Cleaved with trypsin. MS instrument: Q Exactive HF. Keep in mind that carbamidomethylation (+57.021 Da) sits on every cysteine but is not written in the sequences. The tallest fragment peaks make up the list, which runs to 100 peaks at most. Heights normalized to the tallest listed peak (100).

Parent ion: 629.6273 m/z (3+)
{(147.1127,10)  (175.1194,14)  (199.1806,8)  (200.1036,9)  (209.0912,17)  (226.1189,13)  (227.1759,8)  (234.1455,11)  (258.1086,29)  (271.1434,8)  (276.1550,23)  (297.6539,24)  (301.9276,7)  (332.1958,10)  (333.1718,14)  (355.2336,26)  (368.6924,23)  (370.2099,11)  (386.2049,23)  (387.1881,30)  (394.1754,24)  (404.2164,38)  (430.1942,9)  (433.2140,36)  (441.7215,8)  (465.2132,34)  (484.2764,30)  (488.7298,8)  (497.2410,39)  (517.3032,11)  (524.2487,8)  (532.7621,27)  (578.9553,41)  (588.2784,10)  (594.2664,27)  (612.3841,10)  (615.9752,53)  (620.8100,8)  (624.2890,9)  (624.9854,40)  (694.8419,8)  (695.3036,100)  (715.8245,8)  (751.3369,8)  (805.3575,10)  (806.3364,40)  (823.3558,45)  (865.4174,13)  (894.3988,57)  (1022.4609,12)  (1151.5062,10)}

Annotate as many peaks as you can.
147.1127 -> y(1), 234.1455 -> y(2), 394.1754 -> y(3), 465.2132 -> y(4), 695.3036 -> y(6), 823.3558 -> y(7), 894.3988 -> y(8), 1022.4609 -> y(9), 1151.5062 -> y(10), 715.8245 -> y(13)²⁺, 297.6539 -> b(5)²⁺, 333.1718 -> b(6)²⁺, 368.6924 -> b(7)²⁺, 865.4174 -> b(8), 433.2140 -> b(8)²⁺, 497.2410 -> b(9)²⁺, 532.7621 -> b(10)²⁺, 805.3575 -> y(7)-H2O, 806.3364 -> y(7)-NH3, 226.1189 -> b(2)-NH3, 488.7298 -> b(9)-NH3²⁺, 524.2487 -> b(10)-NH3²⁺, 588.2784 -> b(11)-NH3²⁺, 200.1036 -> internal QA, 258.1086 -> internal EQ, 430.1942 -> internal AQTE

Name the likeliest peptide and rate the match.
NKDVHAAEQAQTEACSK (almost certain, 99%)